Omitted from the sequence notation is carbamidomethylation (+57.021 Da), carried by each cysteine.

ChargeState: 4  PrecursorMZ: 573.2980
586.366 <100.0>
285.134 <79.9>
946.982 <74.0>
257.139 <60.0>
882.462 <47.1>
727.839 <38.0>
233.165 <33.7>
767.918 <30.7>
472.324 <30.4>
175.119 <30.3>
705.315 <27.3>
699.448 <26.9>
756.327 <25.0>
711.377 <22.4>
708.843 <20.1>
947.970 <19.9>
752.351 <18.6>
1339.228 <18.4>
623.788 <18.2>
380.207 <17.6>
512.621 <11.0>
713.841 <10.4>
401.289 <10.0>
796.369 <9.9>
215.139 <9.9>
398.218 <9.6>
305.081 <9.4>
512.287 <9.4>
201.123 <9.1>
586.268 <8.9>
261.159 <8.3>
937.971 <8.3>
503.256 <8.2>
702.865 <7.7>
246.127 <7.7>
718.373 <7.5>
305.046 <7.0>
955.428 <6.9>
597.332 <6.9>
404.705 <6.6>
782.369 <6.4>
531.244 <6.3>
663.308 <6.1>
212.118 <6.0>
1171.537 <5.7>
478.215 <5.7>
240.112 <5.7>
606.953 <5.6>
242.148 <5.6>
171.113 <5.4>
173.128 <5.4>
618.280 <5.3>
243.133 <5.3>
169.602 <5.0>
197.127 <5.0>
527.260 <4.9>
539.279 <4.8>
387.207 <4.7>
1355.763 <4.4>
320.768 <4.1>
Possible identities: {"HFIEGGDLGNREEHINALIR": 0.99}
Mods: none; Calculated monoisotopic mass: 2289.1614 Da; Error: +0.6 ppm; Backbone bonds with an ion: 13 of 19; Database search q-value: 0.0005; Neutral mass: 2289.163 Da; Residues the ladder does not order: G5-D7, G9-E12
Peak identities:
175.119  y1
401.289  y3
472.324  y4
586.366  y5
699.448  y6
711.377  y12++
767.918  y13++
512.287  y13+++
882.462  y16++
946.982  y17++
718.373  y19+++
285.134  b2
398.218  b3
527.260  b4
756.327  b7
663.308  b12++
727.839  b13++
796.369  b14++
531.244  b14+++
606.953  b16+++
539.279  y9-NH3++
702.865  y12-NH3++
937.971  y17-H2O++
380.207  b3-H2O
257.139  a2
171.113  int. LG
215.139  int. IE-CO
233.165  int. FI-CO
243.133  int. IE
261.159  int. FI
512.621  y13+++ iso1

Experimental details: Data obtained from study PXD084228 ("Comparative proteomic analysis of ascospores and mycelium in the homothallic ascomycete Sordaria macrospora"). The analysed material came from Sordaria macrospora. The sample: genotype: wild type; medium: SWG medium. enzyme=trypsin. For these measurements the instrument was Q Exactive HF and fragmentation was done by HCD.